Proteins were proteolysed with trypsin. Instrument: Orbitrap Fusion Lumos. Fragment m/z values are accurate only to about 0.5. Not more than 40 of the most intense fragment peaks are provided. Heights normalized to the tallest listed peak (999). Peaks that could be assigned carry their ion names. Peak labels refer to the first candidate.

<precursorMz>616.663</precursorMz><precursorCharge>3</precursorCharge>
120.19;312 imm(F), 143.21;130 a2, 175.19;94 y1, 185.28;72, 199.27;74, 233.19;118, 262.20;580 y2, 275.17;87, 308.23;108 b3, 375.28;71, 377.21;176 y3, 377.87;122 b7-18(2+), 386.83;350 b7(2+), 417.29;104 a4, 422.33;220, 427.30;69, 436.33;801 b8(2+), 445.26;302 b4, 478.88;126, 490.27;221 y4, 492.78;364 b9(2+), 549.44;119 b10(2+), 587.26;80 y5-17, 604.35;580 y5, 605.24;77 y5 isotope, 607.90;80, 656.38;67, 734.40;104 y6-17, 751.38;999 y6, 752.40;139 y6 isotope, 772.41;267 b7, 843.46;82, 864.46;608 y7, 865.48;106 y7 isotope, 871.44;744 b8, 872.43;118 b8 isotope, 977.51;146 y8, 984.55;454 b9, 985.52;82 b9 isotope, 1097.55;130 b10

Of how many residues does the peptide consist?
The peptide has 16 residues.

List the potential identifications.
AVHHPTEVILFNIDSR (prob. 99%)

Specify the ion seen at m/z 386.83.
What appears at m/z 386.83 is b7(2+), namely the first 7 residues (AVHHPTE), charge 2+.

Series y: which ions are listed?
y1, y2, y3, y4, y5, y6, y7 and y8.

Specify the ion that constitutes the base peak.
m/z: 751.38 | Ion: y6 | Description: the last 6 residues (FNIDSR), charge 1+

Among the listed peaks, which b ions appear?
b3, b4, b7, b8, b9 and b10.